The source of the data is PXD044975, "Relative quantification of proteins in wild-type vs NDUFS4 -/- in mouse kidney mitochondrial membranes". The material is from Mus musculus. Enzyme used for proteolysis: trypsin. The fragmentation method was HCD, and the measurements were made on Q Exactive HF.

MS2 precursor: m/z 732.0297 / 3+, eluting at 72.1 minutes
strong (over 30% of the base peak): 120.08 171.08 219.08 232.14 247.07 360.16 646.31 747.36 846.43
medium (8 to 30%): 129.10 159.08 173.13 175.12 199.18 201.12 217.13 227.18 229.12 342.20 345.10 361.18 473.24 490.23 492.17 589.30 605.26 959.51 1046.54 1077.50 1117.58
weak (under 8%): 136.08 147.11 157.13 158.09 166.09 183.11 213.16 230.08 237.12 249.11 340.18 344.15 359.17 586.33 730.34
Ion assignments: 175.12 y1, 232.14 y2, 361.18 y3, 490.23 y4, 589.30 y5, 646.31 y6, 747.36 y7, 846.43 y8, 959.51 y9, 1046.54 y10, 1117.58 y11, 247.07 b2, 360.16 b3, 473.24 b4, 586.33 b5, 1077.50 b9, 158.09 y1-NH3, 730.34 y7-NH3, 219.08 a2, 159.08 int AS, 173.13 int SI-CO, 183.11 int SI-H2O, 199.18 int IL-CO, 201.12 int SI, 213.16 int IV, 227.18 int IL, 229.12 int LD, 230.08 int DN, 342.20 int LLD, 345.10 int DDN, 492.17 int DDNF, 120.08 F immonium
Possible sequences: {"DMILLDDNFASIVTGVEEGR": "99%"}
Monoisotopic mass: 2193.0623 Da | Precursor error: +2.2 ppm | Matched intensity: 88% | Order not shown by the fragments: D1-M2, D6-F9